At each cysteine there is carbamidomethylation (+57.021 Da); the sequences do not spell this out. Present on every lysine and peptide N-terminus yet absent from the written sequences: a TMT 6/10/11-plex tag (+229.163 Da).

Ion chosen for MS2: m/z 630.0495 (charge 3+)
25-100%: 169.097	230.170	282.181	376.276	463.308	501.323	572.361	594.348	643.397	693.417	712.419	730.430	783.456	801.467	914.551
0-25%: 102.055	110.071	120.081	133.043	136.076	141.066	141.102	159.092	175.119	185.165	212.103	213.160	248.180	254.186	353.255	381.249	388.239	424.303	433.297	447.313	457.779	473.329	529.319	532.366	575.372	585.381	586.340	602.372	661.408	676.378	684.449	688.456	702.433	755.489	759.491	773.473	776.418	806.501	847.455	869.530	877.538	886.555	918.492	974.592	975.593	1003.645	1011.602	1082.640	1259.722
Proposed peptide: SALAASALPALVMSK - 99%
Formula: C79[13C]8H152N18[15N]2O23S | Calculated mass: 1887.1269 Da | Mass error: -0.1 ppm | Share of listed intensity explained: 79% | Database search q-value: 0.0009 | Protein's organism: Homo sapiens | Termini: one end was not made by the enzyme
Annotation: 376.276: y1 | 463.308: y2 | 594.348: y3 | 693.417: y4 | 806.501: y5 | 877.538: y6 | 974.592: y7 | 388.239: b2 | 501.323: b3 | 572.361: b4 | 643.397: b5 | 730.430: b6 | 801.467: b7 | 914.551: b8 | 1011.602: b9 | 1082.640: b10 | 712.419: b6-H2O | 783.456: b7-H2O | 473.329: a3 | 702.433: a6 | 773.473: a7 | 886.555: a8 | 141.102: PA-CO internal | 169.097: PA internal | 185.165: LV-CO internal | 213.160: LV internal | 282.181: ALP internal | 381.249: PALV internal | 230.170: whole tag

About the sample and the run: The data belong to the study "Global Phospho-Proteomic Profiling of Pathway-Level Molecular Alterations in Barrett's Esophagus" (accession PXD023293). The sample comes from Homo sapiens. Biopsies lysed in 8 M urea, homogenized, reduced/alkylated, trypsin digested, TMT-11plex labelled and pooled; offline reverse-phase fractionation (discovery cohort); TiO2 phosphopeptide enrichment; Easy nLC 1200 nanoflow LC on Q Exactive HF-X, HCD; MaxQuant search. Recorded for this sample: material: esophageal biopsy; multiplexed: Barrett's esophagus, paired adjacent normal and non-Barrett's control biopsies. The sample was digested using trypsin. MS/MS acquired on Q Exactive HF-X. The peak lists were processed by MaxQuant, which moves fragments of known charge to their 1+ m/z.